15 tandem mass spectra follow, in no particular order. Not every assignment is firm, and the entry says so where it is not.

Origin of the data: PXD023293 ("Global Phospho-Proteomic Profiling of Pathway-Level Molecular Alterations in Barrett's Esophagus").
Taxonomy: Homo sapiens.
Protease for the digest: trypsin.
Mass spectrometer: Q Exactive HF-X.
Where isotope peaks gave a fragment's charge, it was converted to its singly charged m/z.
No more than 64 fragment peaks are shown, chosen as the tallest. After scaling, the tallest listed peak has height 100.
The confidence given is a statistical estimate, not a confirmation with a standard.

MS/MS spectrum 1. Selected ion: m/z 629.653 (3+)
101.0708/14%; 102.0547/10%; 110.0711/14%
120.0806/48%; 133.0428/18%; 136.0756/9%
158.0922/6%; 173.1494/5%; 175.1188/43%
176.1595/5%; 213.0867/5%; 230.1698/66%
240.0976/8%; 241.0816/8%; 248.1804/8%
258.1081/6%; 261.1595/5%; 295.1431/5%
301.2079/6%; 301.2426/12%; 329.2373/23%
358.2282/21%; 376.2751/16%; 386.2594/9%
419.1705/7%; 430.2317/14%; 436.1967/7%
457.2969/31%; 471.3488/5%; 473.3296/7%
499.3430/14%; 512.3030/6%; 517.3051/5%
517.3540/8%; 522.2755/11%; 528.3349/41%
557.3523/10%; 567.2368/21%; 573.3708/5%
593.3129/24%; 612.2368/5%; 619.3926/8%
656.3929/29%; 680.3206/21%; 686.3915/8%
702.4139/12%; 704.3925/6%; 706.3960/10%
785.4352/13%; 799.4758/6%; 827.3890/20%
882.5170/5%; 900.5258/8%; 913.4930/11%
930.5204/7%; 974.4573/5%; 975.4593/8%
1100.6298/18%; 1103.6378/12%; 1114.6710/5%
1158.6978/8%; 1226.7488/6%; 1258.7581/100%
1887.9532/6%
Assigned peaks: y1 175.1188, y3 436.1967, y4 567.2368, y5 680.3206, y6 827.3890, y7 974.4573, b1 358.2282, b2 457.2969, b3 528.3349, b4 656.3929, b5 785.4352, b6 913.4930, y1-NH3 158.0922, y3-NH3 419.1705, Q immonium 101.0708, E immonium 102.0547, F immonium 120.0806, C(cam) immonium 133.0428, whole tag 230.1698
Possible identities:
1) [+229.1629]-QVAQEQFFLMC[+57.0215]TR, 0.99
Modified residues: a TMT 6/10/11-plex tag on the N-terminus and carbamidomethylation on C11
Chemical formula: C80[13C]4H132N21[15N]O23S2
Calculated mass: 1885.9382 Da
From protein: Ubiquitin carboxyl-terminal hydrolase 9X (USP9X, Q93008)
Neutral mass: 1885.937 Da

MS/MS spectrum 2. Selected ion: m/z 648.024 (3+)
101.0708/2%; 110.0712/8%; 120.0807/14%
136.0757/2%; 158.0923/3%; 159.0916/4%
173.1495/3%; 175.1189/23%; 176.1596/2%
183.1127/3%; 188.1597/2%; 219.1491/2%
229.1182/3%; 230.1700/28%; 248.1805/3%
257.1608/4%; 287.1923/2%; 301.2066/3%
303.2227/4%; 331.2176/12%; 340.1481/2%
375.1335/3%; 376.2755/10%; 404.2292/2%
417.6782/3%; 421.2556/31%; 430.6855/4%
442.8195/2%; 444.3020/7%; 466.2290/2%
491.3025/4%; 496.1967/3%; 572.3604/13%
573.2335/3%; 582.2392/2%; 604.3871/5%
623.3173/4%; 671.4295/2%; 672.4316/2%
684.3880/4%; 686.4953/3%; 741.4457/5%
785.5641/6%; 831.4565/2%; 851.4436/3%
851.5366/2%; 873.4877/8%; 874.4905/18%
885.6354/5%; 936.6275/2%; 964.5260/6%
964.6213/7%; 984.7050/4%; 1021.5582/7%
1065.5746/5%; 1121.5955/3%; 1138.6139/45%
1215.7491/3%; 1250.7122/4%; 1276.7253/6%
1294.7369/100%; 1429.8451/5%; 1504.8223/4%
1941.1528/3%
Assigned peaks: y1 376.2755, y2 491.3025, y3 604.3871, y4 741.4457, b1 301.2066, b5 684.3880, b6 831.4565, Q immonium 101.0708, H immonium 110.0712, F immonium 120.0807, W immonium 159.0916, whole tag 230.1700
Possible identities:
1) [+229.1629]-APGTQFPSWHLDK[+229.1629], 0.90
Modified residues: a TMT 6/10/11-plex tag on the N-terminus and a TMT 6/10/11-plex tag on K13
Chemical formula: C85[13C]8H138N20[15N]2O23
Calculated mass: 1941.0514 Da
From protein: Kinesin light chain 3 (KLC3, Q6P597)
Neutral mass: 1941.050 Da

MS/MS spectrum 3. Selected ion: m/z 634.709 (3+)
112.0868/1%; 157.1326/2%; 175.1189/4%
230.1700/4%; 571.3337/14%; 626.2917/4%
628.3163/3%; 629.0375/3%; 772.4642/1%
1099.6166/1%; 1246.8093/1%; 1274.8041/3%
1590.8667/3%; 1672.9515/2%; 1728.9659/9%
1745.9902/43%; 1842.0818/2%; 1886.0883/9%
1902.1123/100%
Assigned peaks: y1 175.1189, y6 628.3163, y8 1099.6166, b5 1274.8041, a5 1246.8093, parent-NH3^3+ 629.0375, parent 1902.1123, R-NH3 immonium 112.0868, whole tag 230.1700
Possible identities:
1) [+229.1629]-SK[+229.1629]EK[+229.1629]NPGNQGR, 0.90
Modified residues: a TMT 6/10/11-plex tag on the N-terminus, a TMT 6/10/11-plex tag on K2 and a TMT 6/10/11-plex tag on K4
Chemical formula: C72[13C]12H143N22[15N]3O24
Calculated mass: 1901.1051 Da
From protein: Transport and Golgi organization protein 1 homolog (MIA3, Q5JRA6)
Neutral mass: 1901.105 Da

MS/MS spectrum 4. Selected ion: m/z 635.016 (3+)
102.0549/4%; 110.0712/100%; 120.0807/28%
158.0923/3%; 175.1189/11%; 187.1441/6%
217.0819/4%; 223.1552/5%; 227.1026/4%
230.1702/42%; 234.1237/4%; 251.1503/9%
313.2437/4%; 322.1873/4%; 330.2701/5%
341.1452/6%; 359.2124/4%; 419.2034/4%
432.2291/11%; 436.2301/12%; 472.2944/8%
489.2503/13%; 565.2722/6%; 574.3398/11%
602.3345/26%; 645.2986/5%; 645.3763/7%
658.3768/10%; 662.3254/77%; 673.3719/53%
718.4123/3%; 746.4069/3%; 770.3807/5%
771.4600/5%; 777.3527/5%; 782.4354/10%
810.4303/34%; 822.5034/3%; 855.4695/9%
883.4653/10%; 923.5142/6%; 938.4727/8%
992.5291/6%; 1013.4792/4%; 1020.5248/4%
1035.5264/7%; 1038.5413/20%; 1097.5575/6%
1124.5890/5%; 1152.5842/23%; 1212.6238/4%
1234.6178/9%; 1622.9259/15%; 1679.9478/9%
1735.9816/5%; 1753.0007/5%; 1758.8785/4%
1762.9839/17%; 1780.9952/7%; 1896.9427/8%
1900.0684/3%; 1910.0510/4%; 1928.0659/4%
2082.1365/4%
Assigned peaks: y1 175.1189, y7 938.4727, y8 1035.5264, b1 359.2124, b2 472.2944, b3 658.3768, b4 771.4600, y1-NH3 158.0923, E immonium 102.0549, F immonium 120.0807, whole tag 230.1702
Possible identities:
1) [+229.1629]-EIWLPPPQFYEVR, 0.90
Modified residues: a TMT 6/10/11-plex tag on the N-terminus
Chemical formula: C90[13C]4H136N19[15N]O22
Calculated mass: 1902.0243 Da
From protein: Acyl-coenzyme A diphosphatase NUDT19 (NUDT19, A8MXV4)
Neutral mass: 1902.026 Da

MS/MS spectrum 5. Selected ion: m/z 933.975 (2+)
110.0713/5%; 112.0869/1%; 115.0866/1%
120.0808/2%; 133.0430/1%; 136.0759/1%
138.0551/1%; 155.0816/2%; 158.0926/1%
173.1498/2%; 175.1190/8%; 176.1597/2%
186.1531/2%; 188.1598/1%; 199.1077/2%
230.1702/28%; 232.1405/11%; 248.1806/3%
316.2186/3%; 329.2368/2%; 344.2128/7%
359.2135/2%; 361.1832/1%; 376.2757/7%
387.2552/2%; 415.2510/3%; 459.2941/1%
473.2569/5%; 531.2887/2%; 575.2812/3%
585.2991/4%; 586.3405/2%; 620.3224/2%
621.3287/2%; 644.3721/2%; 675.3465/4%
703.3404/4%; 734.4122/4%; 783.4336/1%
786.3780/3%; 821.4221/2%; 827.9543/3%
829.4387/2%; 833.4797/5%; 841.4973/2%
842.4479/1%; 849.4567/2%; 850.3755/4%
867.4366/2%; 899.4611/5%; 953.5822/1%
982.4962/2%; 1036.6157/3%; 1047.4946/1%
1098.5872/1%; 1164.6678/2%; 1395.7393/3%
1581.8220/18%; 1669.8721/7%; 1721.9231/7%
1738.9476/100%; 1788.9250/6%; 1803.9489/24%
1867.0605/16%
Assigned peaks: y1 175.1190, y2 232.1405, y3 361.1832, y5 531.2887, y6 644.3721, b1 344.2128, b2 415.2510, b3 575.2812, b4 703.3404, b5 850.3755, y1-NH3 158.0926, y9-CH4SO 953.5822, b5-CH4SO 786.3780, b6-CH4SO 899.4611, a1 316.2186, a2 387.2552, a4 675.3465, R-NH3 immonium 112.0869, C(cam) immonium 133.0430, whole tag 230.1702
Possible identities:
1) [+229.1629]-NAC[+57.0215]QM[+15.9949]LM[+15.9949]ILGLEGR, 0.90
Modified residues: a TMT 6/10/11-plex tag on the N-terminus, carbamidomethylation on C3, oxidation on M5 and oxidation on M7
Chemical formula: C74[13C]4H136N21[15N]O24S3
Calculated mass: 1865.9365 Da
From protein: Cullin-3 (CUL3, Q13618)
Neutral mass: 1865.935 Da

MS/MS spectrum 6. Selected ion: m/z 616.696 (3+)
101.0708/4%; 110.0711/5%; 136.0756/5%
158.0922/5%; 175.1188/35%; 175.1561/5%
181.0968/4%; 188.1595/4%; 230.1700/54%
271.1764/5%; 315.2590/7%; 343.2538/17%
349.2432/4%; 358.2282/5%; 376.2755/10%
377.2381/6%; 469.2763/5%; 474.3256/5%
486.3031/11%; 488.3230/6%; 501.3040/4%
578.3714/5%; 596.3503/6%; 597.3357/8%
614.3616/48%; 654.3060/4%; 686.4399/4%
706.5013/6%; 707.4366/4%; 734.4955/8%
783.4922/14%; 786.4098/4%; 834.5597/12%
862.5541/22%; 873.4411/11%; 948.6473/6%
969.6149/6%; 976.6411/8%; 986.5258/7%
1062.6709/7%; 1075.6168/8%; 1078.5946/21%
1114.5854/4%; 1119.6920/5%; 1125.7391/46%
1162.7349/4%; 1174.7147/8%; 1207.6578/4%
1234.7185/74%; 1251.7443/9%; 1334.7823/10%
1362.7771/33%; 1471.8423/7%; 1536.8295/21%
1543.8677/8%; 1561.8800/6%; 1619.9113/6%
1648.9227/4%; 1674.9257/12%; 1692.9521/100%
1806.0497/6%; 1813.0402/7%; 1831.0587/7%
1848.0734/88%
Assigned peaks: y1 175.1188, y4 486.3031, y5 614.3616, y7 786.4098, y8 873.4411, y9 986.5258, y10 1114.5854, y11 1471.8423, b1 377.2381, b2 734.4955, b3 862.5541, b4^2+ 488.3230, b5 1062.6709, b6 1119.6920, b7 1234.7185, b8 1362.7771, y1-NH3 158.0922, y2-NH3 271.1764, y4-NH3 469.2763, y5-H2O 596.3503, y5-NH3 597.3357, a1 349.2432, a2 706.5013, a3 834.5597, a8 1334.7823, parent 1848.0734, int. K[+229.1629]QLS 686.4399, Q immonium 101.0708, whole tag 230.1700
Possible identities:
1) [+229.1629]-FK[+229.1629]QLSGDQPTIR, 0.99
Modified residues: a TMT 6/10/11-plex tag on the N-terminus and a TMT 6/10/11-plex tag on K2
Chemical formula: C77[13C]8H140N20[15N]2O23
Calculated mass: 1847.0671 Da
From protein: Calcineurin B homologous protein 3 (TESC, Q96BS2)
Neutral mass: 1847.066 Da

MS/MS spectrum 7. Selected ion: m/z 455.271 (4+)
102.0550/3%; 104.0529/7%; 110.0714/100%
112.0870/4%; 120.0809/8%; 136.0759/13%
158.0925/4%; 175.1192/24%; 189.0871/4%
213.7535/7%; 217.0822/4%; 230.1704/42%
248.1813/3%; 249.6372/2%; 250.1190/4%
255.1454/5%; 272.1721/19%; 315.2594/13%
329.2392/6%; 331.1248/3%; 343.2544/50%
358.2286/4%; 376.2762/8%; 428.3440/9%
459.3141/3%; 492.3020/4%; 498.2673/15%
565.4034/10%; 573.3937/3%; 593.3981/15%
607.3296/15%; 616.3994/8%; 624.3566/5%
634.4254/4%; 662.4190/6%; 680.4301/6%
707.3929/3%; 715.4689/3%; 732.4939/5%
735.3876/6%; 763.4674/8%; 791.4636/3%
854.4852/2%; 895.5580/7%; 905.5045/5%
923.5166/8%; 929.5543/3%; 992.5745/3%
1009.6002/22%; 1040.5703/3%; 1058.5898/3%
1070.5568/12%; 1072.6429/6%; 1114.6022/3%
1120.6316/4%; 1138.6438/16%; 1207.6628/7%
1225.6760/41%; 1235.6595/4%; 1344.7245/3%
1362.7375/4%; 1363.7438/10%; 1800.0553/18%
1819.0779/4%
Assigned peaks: y1 175.1192, y4 732.4939, y5 895.5580, y6 1009.6002, y7 1138.6438, y8 1225.6760, y9 1362.7375, b1 343.2544, b3 593.3981, b4 680.4301, b6 923.5166, y1-NH3 158.0925, y3-NH3 616.3994, y4-NH3 715.4689, y6-NH3 992.5745, y7-H2O 1120.6316, y8-H2O 1207.6628, y9-H2O 1344.7245, b4-H2O 662.4190, b5-H2O 791.4636, b6-H2O 905.5045, a1 315.2594, a2 428.3440, a3 565.4034, int. SE-CO 189.0871, int. SE 217.0822, int. SEN 331.1248, int. TK[+229.1629] 459.3141, E immonium 102.0550, H immonium 110.0714, R-NH3 immonium 112.0870, Y immonium 136.0759, whole tag 230.1704
Possible identities:
1) [+229.1629]-LLHSENYVTK[+229.1629]R, 0.99
Modified residues: a TMT 6/10/11-plex tag on the N-terminus and a TMT 6/10/11-plex tag on K10
Chemical formula: C76[13C]8H138N20[15N]2O22
Calculated mass: 1817.0565 Da
From protein: Calcium-binding protein 39 (CAB39, Q9Y376)
Neutral mass: 1817.055 Da

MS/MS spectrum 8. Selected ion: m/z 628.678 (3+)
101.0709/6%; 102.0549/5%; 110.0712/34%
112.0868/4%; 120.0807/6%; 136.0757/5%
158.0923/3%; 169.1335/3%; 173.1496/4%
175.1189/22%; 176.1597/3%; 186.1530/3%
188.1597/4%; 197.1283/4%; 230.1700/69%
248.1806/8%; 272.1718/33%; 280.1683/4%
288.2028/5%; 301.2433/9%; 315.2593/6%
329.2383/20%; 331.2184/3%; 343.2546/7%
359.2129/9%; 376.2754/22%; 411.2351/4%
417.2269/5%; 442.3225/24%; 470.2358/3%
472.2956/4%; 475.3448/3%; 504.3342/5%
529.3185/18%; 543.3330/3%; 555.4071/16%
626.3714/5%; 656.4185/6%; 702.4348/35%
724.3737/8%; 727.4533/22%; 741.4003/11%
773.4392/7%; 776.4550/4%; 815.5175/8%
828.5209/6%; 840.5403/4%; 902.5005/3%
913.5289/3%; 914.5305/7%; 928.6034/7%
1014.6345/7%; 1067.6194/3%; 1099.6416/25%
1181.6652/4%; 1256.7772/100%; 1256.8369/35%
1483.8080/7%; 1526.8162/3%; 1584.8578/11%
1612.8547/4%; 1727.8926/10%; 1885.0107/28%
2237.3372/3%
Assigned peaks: y1 175.1189, y2 272.1718, y6 741.4003, b1 359.2129, b2 472.2956, b3 529.3185, b4 626.3714, b5 773.4392, b11 1483.8080, b12 1612.8547, y1-NH3 158.0923, y6-NH3 724.3737, a1 331.2184, a12 1584.8578, Q immonium 101.0709, E immonium 102.0549, R-NH3 immonium 112.0868, F immonium 120.0807, whole tag 230.1700
Possible identities:
1) [+229.1629]-EIGPFQLEPSREPR, 0.99
Modified residues: a TMT 6/10/11-plex tag on the N-terminus
Chemical formula: C81[13C]4H135N22[15N]O25
Calculated mass: 1883.0104 Da
From protein: Rabenosyn-5 (RBSN, Q9H1K0)
Neutral mass: 1883.012 Da

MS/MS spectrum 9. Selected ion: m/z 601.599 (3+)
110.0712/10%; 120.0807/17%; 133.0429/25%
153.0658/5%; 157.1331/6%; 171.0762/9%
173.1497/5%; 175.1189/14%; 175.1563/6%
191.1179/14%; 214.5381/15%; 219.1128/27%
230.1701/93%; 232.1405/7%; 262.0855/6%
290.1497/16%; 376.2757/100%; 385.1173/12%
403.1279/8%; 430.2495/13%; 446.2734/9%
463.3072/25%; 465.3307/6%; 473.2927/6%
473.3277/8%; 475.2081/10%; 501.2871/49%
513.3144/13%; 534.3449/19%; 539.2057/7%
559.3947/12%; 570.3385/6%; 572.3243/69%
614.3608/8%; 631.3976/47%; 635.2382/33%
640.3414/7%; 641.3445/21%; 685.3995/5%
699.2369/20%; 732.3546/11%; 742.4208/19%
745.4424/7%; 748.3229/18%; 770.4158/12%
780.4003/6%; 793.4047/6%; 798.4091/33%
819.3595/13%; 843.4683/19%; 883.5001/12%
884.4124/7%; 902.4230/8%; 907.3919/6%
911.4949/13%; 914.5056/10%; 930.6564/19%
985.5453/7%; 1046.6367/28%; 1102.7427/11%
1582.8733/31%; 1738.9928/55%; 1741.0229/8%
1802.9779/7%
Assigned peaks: y1 175.1189, y2 232.1405, y4 539.2057, y5 699.2369, b2 430.2495, b3 501.2871, b4 572.3243, b5 732.3546, y4-CH4SO 475.2081, y5-CH4SO 635.2382, y6-CH4SO 748.3229, y7-CH4SO 819.3595, b7-H2O 902.4230, a3 473.2927, C(cam) immonium 133.0429, whole tag 230.1701
Possible identities:
1) [+229.1629]-EAAAC[+57.0215]TSALC[+57.0215]C[+57.0215]M[+15.9949]GR, 0.99
Modified residues: a TMT 6/10/11-plex tag on the N-terminus, carbamidomethylation on C5, carbamidomethylation on C10, carbamidomethylation on C11 and oxidation on M12
Chemical formula: C66[13C]4H120N21[15N]O25S4
Calculated mass: 1801.7782 Da
From protein: 2'-5'-oligoadenylate synthase 3 (OAS3, Q9Y6K5)
Neutral mass: 1801.775 Da

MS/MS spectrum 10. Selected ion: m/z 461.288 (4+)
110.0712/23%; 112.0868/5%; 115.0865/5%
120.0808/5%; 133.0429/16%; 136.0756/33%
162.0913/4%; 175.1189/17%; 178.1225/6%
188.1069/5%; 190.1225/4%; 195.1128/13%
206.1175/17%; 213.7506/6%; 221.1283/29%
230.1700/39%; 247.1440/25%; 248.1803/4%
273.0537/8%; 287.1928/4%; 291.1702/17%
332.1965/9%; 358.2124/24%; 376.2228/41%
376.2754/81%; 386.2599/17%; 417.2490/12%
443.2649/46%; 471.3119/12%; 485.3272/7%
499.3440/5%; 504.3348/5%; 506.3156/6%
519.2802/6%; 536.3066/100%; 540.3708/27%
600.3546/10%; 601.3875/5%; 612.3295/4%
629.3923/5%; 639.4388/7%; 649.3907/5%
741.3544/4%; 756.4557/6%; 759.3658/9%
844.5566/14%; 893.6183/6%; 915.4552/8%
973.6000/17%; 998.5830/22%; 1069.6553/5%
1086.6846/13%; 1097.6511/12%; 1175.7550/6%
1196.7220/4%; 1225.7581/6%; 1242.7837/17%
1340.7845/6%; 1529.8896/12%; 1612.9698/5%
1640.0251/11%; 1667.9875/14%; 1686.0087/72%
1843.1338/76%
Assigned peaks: y1 175.1189, y5 844.5566, y6 973.6000, y7 1086.6846, y8 1242.7837, b1 287.1928, b2 386.2599, b3 485.3272, b4 600.3546, b5 756.4557, b7 998.5830, b8 1097.6511, b9 1196.7220, y3-NH3 629.3923, y7-NH3 1069.6553, y8-NH3 1225.7581, y9-NH3 1340.7845, R-NH3 immonium 112.0868, whole tag 230.1700
Possible identities:
1) [+229.1629]-GVVDRLEVVNK[+229.1629]R, 0.99
Modified residues: a TMT 6/10/11-plex tag on the N-terminus and a TMT 6/10/11-plex tag on K11
Chemical formula: C75[13C]8H146N22[15N]2O22
Calculated mass: 1841.1253 Da
From protein: Mitochondrial inner membrane m-AAA protease component AFG3L2 (AFG3L2, Q9Y4W6)
Neutral mass: 1841.123 Da

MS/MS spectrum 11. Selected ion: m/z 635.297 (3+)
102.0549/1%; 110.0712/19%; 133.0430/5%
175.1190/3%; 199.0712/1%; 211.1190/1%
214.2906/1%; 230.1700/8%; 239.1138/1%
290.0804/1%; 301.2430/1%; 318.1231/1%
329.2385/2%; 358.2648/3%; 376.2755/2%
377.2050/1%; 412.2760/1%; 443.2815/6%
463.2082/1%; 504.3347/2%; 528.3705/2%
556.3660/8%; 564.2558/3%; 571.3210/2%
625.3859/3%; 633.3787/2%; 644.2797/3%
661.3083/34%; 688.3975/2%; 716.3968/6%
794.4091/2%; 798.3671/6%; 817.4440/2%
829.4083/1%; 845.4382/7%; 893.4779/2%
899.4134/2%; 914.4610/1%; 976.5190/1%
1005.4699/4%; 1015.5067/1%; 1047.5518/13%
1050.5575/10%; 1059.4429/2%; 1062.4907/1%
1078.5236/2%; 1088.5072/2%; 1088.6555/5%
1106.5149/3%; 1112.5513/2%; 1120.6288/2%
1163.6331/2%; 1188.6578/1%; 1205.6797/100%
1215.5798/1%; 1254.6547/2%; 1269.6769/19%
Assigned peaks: y1 175.1190, y3 463.2082, y4 564.2558, y5 661.3083, y6 798.3671, y7 899.4134, y8 1059.4429, b1 329.2385, b2 443.2815, b3 556.3660, b4 716.3968, b5 845.4382, b6 1005.4699, b7 1106.5149, y2-NH3 318.1231, y5-NH3 644.2797, b7-H2O 1088.5072, a1 301.2430, a3 528.3705, a4 688.3975, a5 817.4440, a7 1078.5236, E immonium 102.0549, H immonium 110.0712, C(cam) immonium 133.0430, whole tag 230.1700
Possible identities:
1) [+229.1629]-VNLC[+57.0215]EC[+57.0215]THPTQC[+57.0215]R, 0.99
Modified residues: a TMT 6/10/11-plex tag on the N-terminus, carbamidomethylation on C4, carbamidomethylation on C6 and carbamidomethylation on C12
Chemical formula: C73[13C]4H127N24[15N]O25S3
Calculated mass: 1902.8702 Da
From protein: Desmocollin-3 (DSC3, Q14574)
Neutral mass: 1902.869 Da

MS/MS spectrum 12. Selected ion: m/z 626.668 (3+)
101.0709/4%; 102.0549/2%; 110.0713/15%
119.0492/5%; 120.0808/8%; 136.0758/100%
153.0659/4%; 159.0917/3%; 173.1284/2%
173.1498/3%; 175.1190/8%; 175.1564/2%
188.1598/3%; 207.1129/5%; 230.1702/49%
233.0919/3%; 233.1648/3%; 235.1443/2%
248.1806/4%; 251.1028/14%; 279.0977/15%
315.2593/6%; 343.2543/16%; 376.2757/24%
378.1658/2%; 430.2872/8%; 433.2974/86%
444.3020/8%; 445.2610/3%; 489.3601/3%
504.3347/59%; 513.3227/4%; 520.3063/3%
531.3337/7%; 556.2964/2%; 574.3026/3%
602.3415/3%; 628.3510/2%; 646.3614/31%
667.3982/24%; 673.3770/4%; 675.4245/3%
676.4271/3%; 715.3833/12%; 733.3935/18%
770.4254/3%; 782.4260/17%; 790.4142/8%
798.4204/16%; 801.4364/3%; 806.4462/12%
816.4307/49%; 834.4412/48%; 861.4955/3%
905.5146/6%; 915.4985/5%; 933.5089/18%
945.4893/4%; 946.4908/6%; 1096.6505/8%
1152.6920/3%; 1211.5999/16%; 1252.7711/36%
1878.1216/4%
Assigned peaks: y1 376.2757, y2 433.2974, y3 504.3347, y4 667.3982, y5 782.4260, y6 945.4893, b1 343.2543, b2 444.3020, b3 531.3337, b4 646.3614, b5 733.3935, b6 834.4412, b7 933.5089, b9 1211.5999, b3-H2O 513.3227, b4-H2O 628.3510, b5-H2O 715.3833, b6-H2O 816.4307, b7-H2O 915.4985, a1 315.2593, a6 806.4462, a7 905.5146, int. YD-CO 251.1028, int. YD 279.0977, int. VYD 378.1658, Y immonium 136.0758, whole tag 230.1702
Possible identities:
1) [+229.1629]-LTSDSTVYDYAGK[+229.1629], 0.99
Modified residues: a TMT 6/10/11-plex tag on the N-terminus and a TMT 6/10/11-plex tag on K13
Chemical formula: C78[13C]8H134N16[15N]2O28
Calculated mass: 1876.9824 Da
From protein: Cytochrome c oxidase subunit 7A2-like, mitochondrial (COX7A2L, O14548)
Neutral mass: 1876.982 Da

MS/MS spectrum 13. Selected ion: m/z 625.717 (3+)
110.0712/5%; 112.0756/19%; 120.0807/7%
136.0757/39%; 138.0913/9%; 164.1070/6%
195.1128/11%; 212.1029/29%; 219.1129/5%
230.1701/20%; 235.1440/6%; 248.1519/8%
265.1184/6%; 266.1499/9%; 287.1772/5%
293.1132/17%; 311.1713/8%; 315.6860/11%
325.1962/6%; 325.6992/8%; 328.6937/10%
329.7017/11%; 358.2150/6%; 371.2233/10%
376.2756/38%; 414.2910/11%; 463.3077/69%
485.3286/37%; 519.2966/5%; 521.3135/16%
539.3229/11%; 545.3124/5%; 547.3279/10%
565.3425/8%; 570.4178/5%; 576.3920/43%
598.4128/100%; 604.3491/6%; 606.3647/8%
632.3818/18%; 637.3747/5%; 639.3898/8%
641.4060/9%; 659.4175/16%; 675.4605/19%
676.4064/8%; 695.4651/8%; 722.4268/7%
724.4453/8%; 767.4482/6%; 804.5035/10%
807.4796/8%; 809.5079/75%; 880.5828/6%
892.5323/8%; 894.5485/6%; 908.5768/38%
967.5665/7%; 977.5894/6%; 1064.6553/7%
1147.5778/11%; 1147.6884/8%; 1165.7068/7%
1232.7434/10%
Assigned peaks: y1 376.2756, y2 463.3077, y3 576.3920, y4 675.4605, y5 804.5035, y6 967.5665, b2 414.2910, b3 485.3286, b4 598.4128, b5 695.4651, b6 809.5079, b7 908.5768, y11-H2O^2+ 722.4268, a4 570.4178, a7 880.5828, int. PN 212.1029, int. YE-CO 265.1184, int. YE 293.1132, int. PNV 311.1713, Y immonium 136.0757, whole tag 230.1701
Possible identities:
1) [+229.1629]-LAALPNVYEVISK[+229.1629], 0.99
Modified residues: a TMT 6/10/11-plex tag on the N-terminus and a TMT 6/10/11-plex tag on K13
Chemical formula: C82[13C]8H149N17[15N]2O23
Calculated mass: 1874.1283 Da
From protein: DNA replication licensing factor MCM5 (MCM5, P33992)
Neutral mass: 1874.129 Da

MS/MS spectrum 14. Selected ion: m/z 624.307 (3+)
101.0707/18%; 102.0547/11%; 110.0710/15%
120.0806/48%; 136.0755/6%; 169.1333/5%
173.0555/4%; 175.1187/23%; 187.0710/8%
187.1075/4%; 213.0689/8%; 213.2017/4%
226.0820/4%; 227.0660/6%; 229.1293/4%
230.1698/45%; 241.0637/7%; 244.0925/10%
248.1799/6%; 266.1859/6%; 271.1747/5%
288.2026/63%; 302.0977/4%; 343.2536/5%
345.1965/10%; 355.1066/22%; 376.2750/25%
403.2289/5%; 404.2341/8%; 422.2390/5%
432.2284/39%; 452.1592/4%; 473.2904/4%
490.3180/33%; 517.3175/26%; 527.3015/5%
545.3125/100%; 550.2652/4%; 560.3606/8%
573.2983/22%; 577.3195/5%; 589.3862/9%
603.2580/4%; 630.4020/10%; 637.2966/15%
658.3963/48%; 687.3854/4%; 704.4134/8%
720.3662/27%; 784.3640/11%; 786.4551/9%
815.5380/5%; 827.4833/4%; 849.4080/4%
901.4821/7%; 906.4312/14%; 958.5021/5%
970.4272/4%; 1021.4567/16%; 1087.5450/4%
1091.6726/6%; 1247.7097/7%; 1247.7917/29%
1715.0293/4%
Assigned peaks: y1 175.1187, y2 288.2026, y3 403.2289, y4 550.2652, y5 637.2966, y6 784.3640, y8 970.4272, b1 345.1965, b2 432.2284, b3 545.3125, b4 658.3963, b5 786.4551, b6 901.4821, b7 958.5021, b8 1087.5450, y2-NH3 271.1747, y5-CH4SO 573.2983, y6-CH4SO 720.3662, y7-CH4SO 849.4080, y8-CH4SO 906.4312, y9-CH4SO 1021.4567, b3-H2O 527.3015, a2 404.2341, a3 517.3175, a4 630.4020, int. DG 173.0555, int. GE 187.0710, int. QD 244.0925, int. DGE 302.0977, Q immonium 101.0707, E immonium 102.0547, F immonium 120.0806, whole tag 230.1698
Possible identities:
1) [+229.1629]-DSLLQDGEFSM[+15.9949]DLR, 0.99
Modified residues: a TMT 6/10/11-plex tag on the N-terminus and oxidation on M11
Chemical formula: C76[13C]4H128N19[15N]O29S
Calculated mass: 1869.8981 Da
From protein: Profilin-1 (PFN1, P07737)
Neutral mass: 1869.899 Da

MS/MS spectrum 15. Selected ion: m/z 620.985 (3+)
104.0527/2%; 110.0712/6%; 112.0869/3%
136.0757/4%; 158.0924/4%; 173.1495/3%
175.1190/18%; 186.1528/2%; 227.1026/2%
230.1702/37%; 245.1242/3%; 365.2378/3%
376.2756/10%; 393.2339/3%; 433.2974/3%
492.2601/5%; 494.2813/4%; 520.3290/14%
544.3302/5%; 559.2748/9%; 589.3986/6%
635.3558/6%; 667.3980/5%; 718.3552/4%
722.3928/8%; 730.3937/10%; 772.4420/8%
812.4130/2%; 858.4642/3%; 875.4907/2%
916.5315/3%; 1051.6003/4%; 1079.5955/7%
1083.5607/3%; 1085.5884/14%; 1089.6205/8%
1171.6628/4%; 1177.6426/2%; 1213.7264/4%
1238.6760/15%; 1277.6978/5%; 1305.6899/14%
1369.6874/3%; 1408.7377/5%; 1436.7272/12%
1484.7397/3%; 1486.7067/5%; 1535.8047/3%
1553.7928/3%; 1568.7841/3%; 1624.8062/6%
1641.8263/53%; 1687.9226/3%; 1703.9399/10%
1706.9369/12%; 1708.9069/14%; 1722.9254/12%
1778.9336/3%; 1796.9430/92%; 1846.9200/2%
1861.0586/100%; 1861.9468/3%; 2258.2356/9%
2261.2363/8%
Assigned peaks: y1 175.1190, y4 492.2601, y6 718.3552, y8 1238.6760, y10 1484.7397, b7 1369.6874, y1-NH3 158.0924, y2-NH3 245.1242, b3-CH4SO 559.2748, b4-CH4SO 916.5315, b5-CH4SO 1079.5955, b7-CH4SO 1305.6899, b8-CH4SO 1436.7272, b9-CH4SO 1535.8047, M immonium 104.0527, R-NH3 immonium 112.0869, Y immonium 136.0757, whole tag 230.1702
Possible identities:
1) [+229.1629]-M[+15.9949]MDK[+229.1629]YPEMVSR, 0.80
2) [+229.1629]-MM[+15.9949]DK[+229.1629]YPEMVSR, 0.05
From protein: Mast cell carboxypeptidase A (CPA3, P15088)
Neutral mass: 1859.933 Da